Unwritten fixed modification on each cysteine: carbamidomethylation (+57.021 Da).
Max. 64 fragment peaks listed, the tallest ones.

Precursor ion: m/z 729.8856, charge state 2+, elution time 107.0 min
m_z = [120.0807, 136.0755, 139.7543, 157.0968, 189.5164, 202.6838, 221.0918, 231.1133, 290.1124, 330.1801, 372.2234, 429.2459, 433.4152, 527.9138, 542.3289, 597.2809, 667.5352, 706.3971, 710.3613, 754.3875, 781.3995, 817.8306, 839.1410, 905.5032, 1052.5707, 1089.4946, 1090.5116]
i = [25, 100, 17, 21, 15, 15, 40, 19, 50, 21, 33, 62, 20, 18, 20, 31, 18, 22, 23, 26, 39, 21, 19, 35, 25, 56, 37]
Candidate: YGSVFTVYLGPQK (0.99)
Molecular formula: C70H103N15O19
Mass error: +0.8 ppm
Explained intensity: 47%
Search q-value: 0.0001
Neutral mass: 1457.757 Da
Order not shown by the fragments: Y1-G2, S3-V4, T6-Y8, P11-K13
Annotation:
  372.22 y3
  429.25 y4
  542.33 y5
  905.50 y8
  1052.57 y9
  221.09 b2
  290.11 b3-H2O
  120.08 imm F
  136.08 imm Y

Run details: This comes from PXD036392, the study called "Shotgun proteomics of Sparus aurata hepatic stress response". The specimen is from Sparus aurata. Conditions of this sample: material: liver; trial: overcrowding; time: 54 days. Cleaved with trypsin. Note that the instrument was Q Exactive.